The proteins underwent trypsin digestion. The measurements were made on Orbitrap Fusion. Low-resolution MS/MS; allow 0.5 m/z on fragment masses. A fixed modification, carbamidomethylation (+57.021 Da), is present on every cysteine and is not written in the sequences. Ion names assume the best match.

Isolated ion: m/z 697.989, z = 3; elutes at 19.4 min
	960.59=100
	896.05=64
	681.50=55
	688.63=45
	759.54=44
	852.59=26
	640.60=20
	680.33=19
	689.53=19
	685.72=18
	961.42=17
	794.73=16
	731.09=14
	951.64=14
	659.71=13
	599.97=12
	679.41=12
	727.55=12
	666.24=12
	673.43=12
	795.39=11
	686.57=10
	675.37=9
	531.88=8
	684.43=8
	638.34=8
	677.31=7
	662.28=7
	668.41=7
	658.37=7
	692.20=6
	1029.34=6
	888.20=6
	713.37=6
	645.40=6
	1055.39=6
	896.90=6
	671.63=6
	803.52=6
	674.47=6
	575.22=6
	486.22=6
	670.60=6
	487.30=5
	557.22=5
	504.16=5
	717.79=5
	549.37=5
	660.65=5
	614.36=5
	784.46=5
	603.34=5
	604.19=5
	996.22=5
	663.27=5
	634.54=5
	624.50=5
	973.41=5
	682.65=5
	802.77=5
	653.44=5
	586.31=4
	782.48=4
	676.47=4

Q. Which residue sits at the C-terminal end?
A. Arginine (R).

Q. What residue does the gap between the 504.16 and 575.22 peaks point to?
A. The interval measures 71.06 and matches alanine (A), residue mass 71.04.

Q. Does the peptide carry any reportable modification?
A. No, there is none to report.

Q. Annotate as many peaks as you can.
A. y6 = 658.37, y10²⁺ = 549.37, y11²⁺ = 599.97, y12²⁺ = 681.50, y13²⁺ = 731.09, y14²⁺ = 759.54, y15²⁺ = 794.73, y16²⁺ = 852.59, y17²⁺ = 896.05, y18²⁺ = 960.59, b5 = 504.16, b6 = 575.22, b5-H2O = 486.22, b13-H2O²⁺ = 673.43

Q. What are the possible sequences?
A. TAESDAGVYTCHAANLAGQR
Est. probability: 99%
Also possible: nothing close

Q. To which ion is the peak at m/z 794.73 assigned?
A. mz=794.73; ion=y15²⁺; description=the last 15 residues (AGVYTCHAANLAGQR), charge 2+